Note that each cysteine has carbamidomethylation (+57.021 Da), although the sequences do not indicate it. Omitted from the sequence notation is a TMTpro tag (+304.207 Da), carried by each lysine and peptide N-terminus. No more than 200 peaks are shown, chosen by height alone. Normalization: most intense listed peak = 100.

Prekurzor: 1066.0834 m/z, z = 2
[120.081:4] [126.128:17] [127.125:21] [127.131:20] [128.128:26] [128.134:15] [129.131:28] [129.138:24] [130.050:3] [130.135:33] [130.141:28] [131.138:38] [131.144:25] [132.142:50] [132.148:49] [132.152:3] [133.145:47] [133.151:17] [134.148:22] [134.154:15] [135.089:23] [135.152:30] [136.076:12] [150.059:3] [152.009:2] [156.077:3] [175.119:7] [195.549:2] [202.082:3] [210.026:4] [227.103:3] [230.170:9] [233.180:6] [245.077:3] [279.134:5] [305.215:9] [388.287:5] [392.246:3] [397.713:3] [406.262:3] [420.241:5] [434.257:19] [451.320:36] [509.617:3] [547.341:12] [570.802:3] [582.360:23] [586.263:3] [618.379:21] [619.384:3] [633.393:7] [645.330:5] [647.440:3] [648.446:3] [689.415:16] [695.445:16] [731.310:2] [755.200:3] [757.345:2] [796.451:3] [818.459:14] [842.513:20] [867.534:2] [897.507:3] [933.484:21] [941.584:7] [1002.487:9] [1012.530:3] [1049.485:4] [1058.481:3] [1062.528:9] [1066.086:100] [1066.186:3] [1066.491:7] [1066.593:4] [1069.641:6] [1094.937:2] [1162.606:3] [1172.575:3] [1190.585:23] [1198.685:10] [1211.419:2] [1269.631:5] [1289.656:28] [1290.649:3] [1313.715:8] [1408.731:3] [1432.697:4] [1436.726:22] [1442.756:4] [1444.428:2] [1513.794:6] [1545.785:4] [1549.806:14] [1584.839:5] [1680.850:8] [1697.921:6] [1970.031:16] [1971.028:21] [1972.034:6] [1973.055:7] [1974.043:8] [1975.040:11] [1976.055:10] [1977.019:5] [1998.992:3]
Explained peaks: {"451.320": "y1 +K", "582.360": "y2 +M", "695.445": "y3 +L", "842.513": "y4 +F", "941.584": "y5 +V", "1069.641": "y6 +Q", "1198.685": "y7 +E", "1313.715": "y8 +D", "1442.756": "y9 +E", "1513.794": "y10 +A", "1584.839": "y11 +A", "1697.921": "y12 +L", "434.257": "b1 +E", "547.341": "b2 +L", "618.379": "b3 +A", "689.415": "b4 +A", "818.459": "b5 +E", "933.484": "b6 +D", "1062.528": "b7 +E", "1190.585": "b8 +Q", "1289.656": "b9 +V", "1436.726": "b10 +F", "1549.806": "b11 +L", "1680.850": "b12 +M", "1172.575": "b8-H2O", "406.262": "a1", "1408.731": "a10", "1066.086": "p^2+", "245.077": "internal ED", "120.081": "Imm-F", "305.215": "intact tag", "126.128": "reporter ion", "127.125": "reporter ion", "127.131": "reporter ion", "128.128": "reporter ion", "128.134": "reporter ion", "129.131": "reporter ion", "129.138": "reporter ion", "130.135": "reporter ion", "130.141": "reporter ion", "131.138": "reporter ion", "131.144": "reporter ion", "132.142": "reporter ion", "132.148": "reporter ion", "132.152": "reporter ion", "133.145": "reporter ion", "133.151": "reporter ion", "134.148": "reporter ion", "134.154": "reporter ion", "135.152": "reporter ion", "619.384": "b3 13C", "1066.593": "p^2+ 13C", "1290.649": "b9 13C"}
Putative IDs:
1. ELAAEDEQVFLMK - 99%
Mods: only the fixed ones | Chemical formula: C83[13C]14H157N17[15N]4O29S | Monoisotopic mass: 2130.1528 Da | Share of listed intensity explained: 78% | Backbone bonds with an ion: 12 of 12 | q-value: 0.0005 | Source protein: Cytoplasmic dynein 1 light intermediate chain 2 (Dync1li2, Q6PDL0) | Residues: 353-365 | Organism: Mus musculus | Measured neutral mass: 2130.152 Da | Order taken from the database: none

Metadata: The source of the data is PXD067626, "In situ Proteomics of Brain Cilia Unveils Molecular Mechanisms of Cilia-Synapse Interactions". Derived from Mus musculus. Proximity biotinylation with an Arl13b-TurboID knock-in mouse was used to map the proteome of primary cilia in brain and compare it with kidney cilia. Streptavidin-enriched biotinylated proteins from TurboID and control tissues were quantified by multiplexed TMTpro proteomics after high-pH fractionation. Conditions of this sample: extract: streptavidin-enriched biotinylated proteins; fraction: fraction 4. Digestion: trypsin. The technique used to fragment the peptides was HCD.